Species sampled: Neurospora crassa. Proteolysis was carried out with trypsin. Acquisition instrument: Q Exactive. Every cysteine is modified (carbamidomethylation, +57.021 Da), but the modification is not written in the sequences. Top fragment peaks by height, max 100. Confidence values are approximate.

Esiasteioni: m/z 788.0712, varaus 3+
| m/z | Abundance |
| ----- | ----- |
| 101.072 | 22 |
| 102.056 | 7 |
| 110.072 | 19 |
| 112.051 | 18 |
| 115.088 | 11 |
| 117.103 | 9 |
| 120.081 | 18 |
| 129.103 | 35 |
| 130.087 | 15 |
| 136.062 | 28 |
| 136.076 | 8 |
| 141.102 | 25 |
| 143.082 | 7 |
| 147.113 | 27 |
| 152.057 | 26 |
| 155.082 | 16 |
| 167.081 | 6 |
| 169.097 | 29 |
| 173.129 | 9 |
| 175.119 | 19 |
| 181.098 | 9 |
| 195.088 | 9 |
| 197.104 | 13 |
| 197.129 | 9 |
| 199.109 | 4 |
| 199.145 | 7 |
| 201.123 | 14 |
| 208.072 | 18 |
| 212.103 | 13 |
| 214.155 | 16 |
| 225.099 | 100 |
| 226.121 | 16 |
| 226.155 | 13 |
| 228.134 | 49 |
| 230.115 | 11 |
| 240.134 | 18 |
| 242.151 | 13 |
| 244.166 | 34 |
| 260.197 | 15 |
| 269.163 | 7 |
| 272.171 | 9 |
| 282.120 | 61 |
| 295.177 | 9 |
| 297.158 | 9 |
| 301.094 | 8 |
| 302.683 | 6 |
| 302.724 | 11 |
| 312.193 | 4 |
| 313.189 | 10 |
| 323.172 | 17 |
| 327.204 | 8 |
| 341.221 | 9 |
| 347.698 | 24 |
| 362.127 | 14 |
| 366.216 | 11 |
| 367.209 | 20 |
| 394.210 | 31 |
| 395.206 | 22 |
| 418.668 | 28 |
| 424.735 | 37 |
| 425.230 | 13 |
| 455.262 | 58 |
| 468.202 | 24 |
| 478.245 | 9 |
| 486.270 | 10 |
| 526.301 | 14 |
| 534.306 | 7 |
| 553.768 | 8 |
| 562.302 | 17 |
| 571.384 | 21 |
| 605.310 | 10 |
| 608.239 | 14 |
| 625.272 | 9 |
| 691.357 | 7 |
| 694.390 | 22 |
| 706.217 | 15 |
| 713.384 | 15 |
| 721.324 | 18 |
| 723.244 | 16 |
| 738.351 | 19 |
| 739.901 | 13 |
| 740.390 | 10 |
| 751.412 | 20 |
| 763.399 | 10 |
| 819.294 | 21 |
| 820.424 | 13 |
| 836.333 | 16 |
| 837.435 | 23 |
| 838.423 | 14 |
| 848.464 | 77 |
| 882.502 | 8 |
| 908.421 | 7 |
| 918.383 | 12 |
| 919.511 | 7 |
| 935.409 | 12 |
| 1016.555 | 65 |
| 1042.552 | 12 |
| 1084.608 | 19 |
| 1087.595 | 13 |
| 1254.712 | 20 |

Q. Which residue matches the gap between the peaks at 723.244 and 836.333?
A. Observed 113.089, residue mass 113.084, matched to leucine or isoleucine (L/I).

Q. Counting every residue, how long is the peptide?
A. 23 amino acid residues.

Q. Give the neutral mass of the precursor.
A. Taking the proton mass 1.00728 off the m/z and then multiplying by 3 gives 2361.192 Da.

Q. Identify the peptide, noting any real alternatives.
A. QGS[Phospho]QNQLVVQIAPAPGPAAPNPK
Confidence: near certain, 99%

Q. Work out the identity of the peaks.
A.
- y9, 848.464
- y11, 1016.555
- y4, 455.262
- y4++, 228.134
- y9++, 424.735
- y1-H2O, 129.103
- y2, 244.166
- internal PGPAA, 394.210
- y1, 147.113
- y7++, 347.698
- a1, 101.072
- y7, 694.390
- y8, 751.412
- b7-H3PO4, 738.351
- internal APA, 240.134
- internal PAPG, 323.172
- b7, 836.333
- b6, 723.244
- internal APG, 226.121
- b6-NH3, 706.217
- y1-NH3, 130.087
- y5, 526.301
- y2-H2O, 226.155
- y12, 1087.595
- b8-NH3, 918.383
- b8, 935.409
- internal QIA, 313.189
- b6-H3PO4, 625.272
- internal GPAA, 297.158
- internal QLV, 341.221
- internal VVQ, 327.204
- y10, 919.511

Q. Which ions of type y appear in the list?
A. y1, y2, y4, y5, y7, y8, y9, y10, y11 and y12.